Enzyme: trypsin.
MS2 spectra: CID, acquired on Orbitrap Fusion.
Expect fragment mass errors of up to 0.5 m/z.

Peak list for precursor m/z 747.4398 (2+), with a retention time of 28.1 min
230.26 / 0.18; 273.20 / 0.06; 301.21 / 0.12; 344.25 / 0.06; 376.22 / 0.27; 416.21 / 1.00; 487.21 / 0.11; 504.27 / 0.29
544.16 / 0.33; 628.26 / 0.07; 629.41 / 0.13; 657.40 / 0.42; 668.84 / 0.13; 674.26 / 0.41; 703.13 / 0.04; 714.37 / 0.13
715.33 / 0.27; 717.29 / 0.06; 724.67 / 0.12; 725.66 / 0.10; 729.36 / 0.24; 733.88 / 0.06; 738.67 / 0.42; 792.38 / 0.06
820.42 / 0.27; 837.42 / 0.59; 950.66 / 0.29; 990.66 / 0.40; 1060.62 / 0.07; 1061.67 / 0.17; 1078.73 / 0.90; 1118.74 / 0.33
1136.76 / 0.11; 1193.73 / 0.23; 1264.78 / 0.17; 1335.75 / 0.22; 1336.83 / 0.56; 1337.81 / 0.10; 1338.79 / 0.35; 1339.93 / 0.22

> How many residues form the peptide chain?
Residue count: 8.

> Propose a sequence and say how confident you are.
#1 [+229.1629]-ADQLYK[+42.0106]QK[+229.1629], probability 99%

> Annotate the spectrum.
a1 (273.20) | b1 (301.21) | y1 (376.22) | b2 (416.21) | y2 (504.27) | b3 (544.16) | a4 (629.41) | b4 (657.40) | y3 (674.26) | precursor-H2O++ (738.67) | a5 (792.38) | b5 (820.42) | y4 (837.42) | y5 (950.66) | b6 (990.66) | y6-H2O (1060.62) | y6-NH3 (1061.67) | y6 (1078.73) | b7 (1118.74) | y7 (1193.73)

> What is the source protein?
Pyruvate dehydrogenase E1 component subunit alpha, somatic form, mitochondrial (PDHA1, P08559), residues 78 to 85; the same sequence is also encoded elsewhere (other genes: 1).

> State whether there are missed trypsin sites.
None present.